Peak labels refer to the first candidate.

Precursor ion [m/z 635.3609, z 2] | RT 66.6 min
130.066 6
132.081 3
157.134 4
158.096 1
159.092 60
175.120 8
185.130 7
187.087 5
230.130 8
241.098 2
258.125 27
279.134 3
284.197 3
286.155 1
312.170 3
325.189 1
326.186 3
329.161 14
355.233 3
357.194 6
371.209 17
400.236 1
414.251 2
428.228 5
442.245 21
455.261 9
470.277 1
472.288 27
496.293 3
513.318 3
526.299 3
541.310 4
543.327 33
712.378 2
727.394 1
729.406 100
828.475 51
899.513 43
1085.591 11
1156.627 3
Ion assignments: {"y_1": 175.120, "y_4": 472.288, "y_5": 543.327, "y_6": 729.406, "y_7": 828.475, "y_8": 899.513, "y_9": 1085.591, "y_10": 1156.627, "b_2": 185.130, "b_3": 371.209, "b_4": 442.245, "b_5": 541.310, "b_6": 727.394, "y_4-NH3": 455.261, "y_5-NH3": 526.299, "y_6-NH3": 712.378, "a_2": 157.134, "a_4": 414.251, "a_5": 513.318, "int. AW-CO": 230.130, "int. AW": 258.125, "int. VW": 286.155, "int. AWA": 329.161, "int. WAV": 357.194, "int. AWAV": 428.228, "imm W": 159.092}
Possible sequences:
1) LAWAVWAPTVR, 99%
PTMs: none | Elemental formula: C62H92N16O13 | Bonds covered: 8 of 10 | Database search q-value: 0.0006 | From protein: DUF992 domain-containing protein (BruAb1_0727, Q57E32) | Position in protein: 101-111 | Species: Brucella abortus | Observed mass: 1268.707 Da | Order not shown by the fragments: P8-V10

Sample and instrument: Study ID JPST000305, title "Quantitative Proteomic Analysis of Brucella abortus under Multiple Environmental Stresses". Species sampled: Brucella abortus. Conditions of this sample: strain: 104-M; material: cells. The protein sample was treated with trypsin for digestion. Which instrument? Q Exactive.